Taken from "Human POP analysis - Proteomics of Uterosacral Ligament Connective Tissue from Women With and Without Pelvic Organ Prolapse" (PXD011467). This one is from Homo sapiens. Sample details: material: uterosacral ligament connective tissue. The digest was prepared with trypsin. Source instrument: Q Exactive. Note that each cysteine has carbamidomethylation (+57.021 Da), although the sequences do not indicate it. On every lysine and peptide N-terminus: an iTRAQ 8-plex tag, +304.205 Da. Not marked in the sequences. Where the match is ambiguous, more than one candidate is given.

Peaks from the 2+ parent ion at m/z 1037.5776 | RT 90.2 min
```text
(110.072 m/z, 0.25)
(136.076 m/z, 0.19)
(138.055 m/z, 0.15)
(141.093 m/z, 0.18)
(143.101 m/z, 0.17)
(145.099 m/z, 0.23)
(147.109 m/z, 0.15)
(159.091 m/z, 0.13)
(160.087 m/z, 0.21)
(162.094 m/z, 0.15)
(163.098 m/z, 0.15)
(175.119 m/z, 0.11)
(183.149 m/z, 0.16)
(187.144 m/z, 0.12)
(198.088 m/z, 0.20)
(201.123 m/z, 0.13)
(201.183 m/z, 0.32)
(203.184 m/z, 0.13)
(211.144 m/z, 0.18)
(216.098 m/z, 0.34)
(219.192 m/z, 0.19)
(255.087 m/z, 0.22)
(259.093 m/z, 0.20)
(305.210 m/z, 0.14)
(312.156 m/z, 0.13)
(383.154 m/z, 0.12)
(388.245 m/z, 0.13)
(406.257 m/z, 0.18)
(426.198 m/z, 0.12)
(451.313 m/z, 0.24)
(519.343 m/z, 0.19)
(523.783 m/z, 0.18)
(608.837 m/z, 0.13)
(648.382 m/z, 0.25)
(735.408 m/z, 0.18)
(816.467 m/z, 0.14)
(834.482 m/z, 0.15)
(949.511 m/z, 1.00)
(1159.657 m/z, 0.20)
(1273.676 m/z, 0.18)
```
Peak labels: b1 +T 406.257; b2 +L 519.343; b3 +E 648.382; b4 +S 735.408; b5 +V 834.482; b6 +D 949.511; b8 +PL 1159.657; b10 +GG 1273.676; b5-H2O 816.467; internal VDP 312.156; cleaved tag 305.210
Candidates: {"TLESVDPLGGLNTIDIL": "almost certain"}
Monoisotopic mass: 2073.1512 Da
Intensity explained: 35%
Cleavages seen: 8 of 16
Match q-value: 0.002
From protein: Dynamin-1-like protein (DNM1L, O00429)
Taxon: Homo sapiens